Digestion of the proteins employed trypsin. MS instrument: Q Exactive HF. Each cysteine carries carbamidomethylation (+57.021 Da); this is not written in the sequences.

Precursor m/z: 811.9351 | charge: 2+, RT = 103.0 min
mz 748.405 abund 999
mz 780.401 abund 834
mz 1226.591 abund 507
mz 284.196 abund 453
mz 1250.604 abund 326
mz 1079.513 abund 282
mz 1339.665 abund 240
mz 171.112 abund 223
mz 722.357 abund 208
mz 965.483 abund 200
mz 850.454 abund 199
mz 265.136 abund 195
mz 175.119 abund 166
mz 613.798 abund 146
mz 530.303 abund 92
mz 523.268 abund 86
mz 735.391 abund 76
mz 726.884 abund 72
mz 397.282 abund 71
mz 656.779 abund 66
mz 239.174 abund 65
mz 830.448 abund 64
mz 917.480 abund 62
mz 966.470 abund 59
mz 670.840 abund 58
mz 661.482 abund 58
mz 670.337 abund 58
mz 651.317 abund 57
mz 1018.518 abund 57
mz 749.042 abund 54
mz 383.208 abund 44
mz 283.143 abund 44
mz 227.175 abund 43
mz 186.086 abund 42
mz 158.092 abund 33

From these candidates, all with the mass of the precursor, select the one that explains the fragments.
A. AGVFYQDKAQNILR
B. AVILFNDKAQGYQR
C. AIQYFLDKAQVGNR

The answer is B.

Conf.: secure, 99%
Marked peaks: 1226.591 y10 | 284.196 b3 | 1079.513 y9 | 1339.665 y11 | 171.112 b2 | 722.357 y6 | 965.483 y8 | 850.454 y7 | 175.119 y1 | 613.798 y10^2 | 523.268 y4 | 726.884 y12^2 | 397.282 b4 | 670.840 y11^2 13C | 670.337 y11^2 | 651.317 y5 | 227.175 int. IL | 186.086 int. QG | 158.092 y1-NH3